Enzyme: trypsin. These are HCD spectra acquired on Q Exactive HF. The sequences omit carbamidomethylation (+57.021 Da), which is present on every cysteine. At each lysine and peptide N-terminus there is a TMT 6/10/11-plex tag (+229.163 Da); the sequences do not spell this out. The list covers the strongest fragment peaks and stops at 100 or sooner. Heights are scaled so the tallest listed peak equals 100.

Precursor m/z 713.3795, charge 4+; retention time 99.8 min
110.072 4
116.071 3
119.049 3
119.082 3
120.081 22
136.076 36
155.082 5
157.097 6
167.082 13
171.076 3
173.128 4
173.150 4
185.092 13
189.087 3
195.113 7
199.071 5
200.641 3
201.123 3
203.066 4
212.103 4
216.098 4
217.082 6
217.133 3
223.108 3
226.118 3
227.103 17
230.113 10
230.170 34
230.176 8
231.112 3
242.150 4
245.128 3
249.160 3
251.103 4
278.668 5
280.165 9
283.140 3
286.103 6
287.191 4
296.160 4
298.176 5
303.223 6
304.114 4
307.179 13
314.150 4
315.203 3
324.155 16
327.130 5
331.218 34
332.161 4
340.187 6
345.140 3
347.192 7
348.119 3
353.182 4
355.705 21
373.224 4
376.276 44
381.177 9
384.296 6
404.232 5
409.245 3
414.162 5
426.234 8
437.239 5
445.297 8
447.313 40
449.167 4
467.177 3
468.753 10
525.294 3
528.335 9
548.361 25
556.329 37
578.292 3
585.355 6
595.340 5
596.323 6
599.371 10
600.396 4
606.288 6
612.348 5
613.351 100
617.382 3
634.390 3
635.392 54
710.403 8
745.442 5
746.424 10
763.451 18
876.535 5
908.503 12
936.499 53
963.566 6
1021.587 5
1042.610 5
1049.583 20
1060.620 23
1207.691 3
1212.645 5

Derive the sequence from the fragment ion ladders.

Neutral precursor mass: 2849.489 Da, from m/z 713.3795 at charge 4+.

y-ion series, C-terminus onward, starting at 19.018 (water plus a proton):
y1 376.276: +357.258 = K(+229.16)
y2 447.313: +71.037 = A
y3 548.361: +101.048 = T
y4 635.392: +87.031 = S
y5 763.451: +128.059 = Q
y6 876.535: +113.084 = L/I
y7 963.566: +87.031 = S
y8 1060.620: +97.054 = P
y9 1207.691: +147.071 = F
Spacing between the final y ion and MH+: 1642.81 = a stretch of undetermined residues

We read the b series from the N-terminus, starting from a proton (1.007):
b1 331.218: +330.211 = T with the terminal +229.16
b3 556.329: +225.111 = perhaps P + Q (order unknown)
b4 613.351: +57.022 = G
b5 710.403: +97.052 = P
b7 936.499: +226.096 = perhaps E + P (order unknown)
b8 1049.583: +113.084 = L/I
b9 1212.645: +163.062 = Y

The complement of y 1207.691 lies 431.17 from b 1212.645: a stretch of undetermined residues

Reading, N- to C-terminus: T[225.111]GP[226.096]LY[431.17]FPSLQSTAK (unresolved stretches are given as masses). Mass does not tell L from I, so L stands for either.

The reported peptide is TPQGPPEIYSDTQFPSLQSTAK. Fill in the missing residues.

225.111 Da is PQ, whose residues add up to 225.111.
226.096 Da is PE, whose residues add up to 226.095.
431.17 Da is SDTQ, whose residues add up to 431.165.
Its calculated mass is 2849.485 Da, and the precursor gives 2849.489.

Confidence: secure, 99%
Annotated peaks: 120.081 = F immonium, 136.076 = Y immonium, 155.082 = internal-GP, 157.097 = internal-PS-CO, 167.082 = internal-PS-H2O, 171.076 = internal-ST-H2O, 173.128 = internal-SL-CO, 185.092 = internal-PS, 189.087 = internal-ST, 195.113 = internal-PP, 199.071 = internal-DT-H2O, 201.123 = internal-SL, 203.066 = internal-SD, 212.103 = internal-TQ-H2O, 216.098 = internal-QS, 217.082 = internal-DT, 217.133 = internal-FP-CO, 223.108 = internal-YS-CO, 226.118 = internal-PQ, 227.103 = internal-PE, 230.113 = internal-TQ, 230.170 = whole tag, 242.150 = internal-LQ, 245.128 = internal-FP, 251.103 = internal-YS, 280.165 = internal-PSL-H2O, 283.140 = internal-PQG, 286.103 = internal-SDT-H2O, 298.176 = internal-PSL, 303.223 = a(1), 304.114 = internal-SDT, 314.150 = internal-FPS-H2O, 324.155 = internal-PPE, 327.130 = internal-DTQ-H2O, 331.218 = b(1), 332.161 = internal-FPS, 340.187 = internal-PEI, 345.140 = internal-DTQ, 373.224 = y(5)-H2O++, 376.276 = y(1), 381.177 = internal-GPPE, 426.234 = internal-PSLQ, 437.239 = internal-PPEI, 447.313 = y(2), 467.177 = internal-YSDT, 528.335 = a(3), 548.361 = y(3), 556.329 = b(3), 585.355 = a(4), 595.340 = b(4)-H2O, 596.323 = b(4)-NH3, 606.288 = internal-PQGPPE, 613.351 = b(4), 617.382 = y(4)-H2O, 635.392 = y(4), 710.403 = b(5), 745.442 = y(5)-H2O, 746.424 = y(5)-NH3, 763.451 = y(5), 876.535 = y(6), 908.503 = a(7), 936.499 = b(7), 963.566 = y(7), 1021.587 = a(8), 1042.610 = y(8)-H2O, 1049.583 = b(8), 1060.620 = y(8), 1207.691 = y(9), 1212.645 = b(9)